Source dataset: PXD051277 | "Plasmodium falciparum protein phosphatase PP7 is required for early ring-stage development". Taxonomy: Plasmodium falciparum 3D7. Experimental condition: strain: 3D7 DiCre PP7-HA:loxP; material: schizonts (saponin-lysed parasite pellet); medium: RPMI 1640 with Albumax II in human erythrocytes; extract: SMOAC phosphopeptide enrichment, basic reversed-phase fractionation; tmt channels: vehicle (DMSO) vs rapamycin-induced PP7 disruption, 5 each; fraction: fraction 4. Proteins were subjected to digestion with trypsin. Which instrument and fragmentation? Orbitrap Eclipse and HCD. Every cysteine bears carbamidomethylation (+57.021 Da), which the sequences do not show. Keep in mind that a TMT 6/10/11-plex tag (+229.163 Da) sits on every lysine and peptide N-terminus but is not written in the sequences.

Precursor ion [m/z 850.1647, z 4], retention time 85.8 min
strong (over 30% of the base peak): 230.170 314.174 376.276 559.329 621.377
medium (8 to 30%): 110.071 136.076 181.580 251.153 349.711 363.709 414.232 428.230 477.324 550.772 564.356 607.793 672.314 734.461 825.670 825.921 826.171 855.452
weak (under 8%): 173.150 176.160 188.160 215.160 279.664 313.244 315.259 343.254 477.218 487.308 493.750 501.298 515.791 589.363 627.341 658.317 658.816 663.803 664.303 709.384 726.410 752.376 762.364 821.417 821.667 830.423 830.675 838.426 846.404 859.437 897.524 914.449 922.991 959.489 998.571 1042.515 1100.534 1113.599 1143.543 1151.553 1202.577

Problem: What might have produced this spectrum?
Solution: RDGS[+79.9663]VEMNNEIEKEDDTYLGSTK
P(correct): 99%
Competing matches: none

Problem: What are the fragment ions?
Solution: {"230.170": "intact tag", "621.377": "y4", "376.276": "y1", "314.174": "b4-H3PO4++", "734.461": "y5", "428.230": "b6-H3PO4++", "136.076": "Imm-Y", "825.921": "precursor-H3PO4++++ iso1", "564.356": "y3", "477.324": "y2", "672.314": "b10-H3PO4++", "826.171": "precursor-H3PO4++++ iso2", "363.709": "b5-H3PO4++", "855.452": "b6-H3PO4", "607.793": "b9-H3PO4++", "251.153": "b2++", "825.670": "precursor-H3PO4++++", "550.772": "b8-H3PO4++", "998.571": "y7", "477.218": "b6++", "279.664": "b3++", "897.524": "y6", "493.750": "b7-H3PO4++", "1151.553": "b16-H3PO4++", "627.341": "b4-H3PO4", "501.298": "b2", "726.410": "b5-H3PO4", "1100.534": "b8-H3PO4", "487.308": "internal EK", "1113.599": "y8"}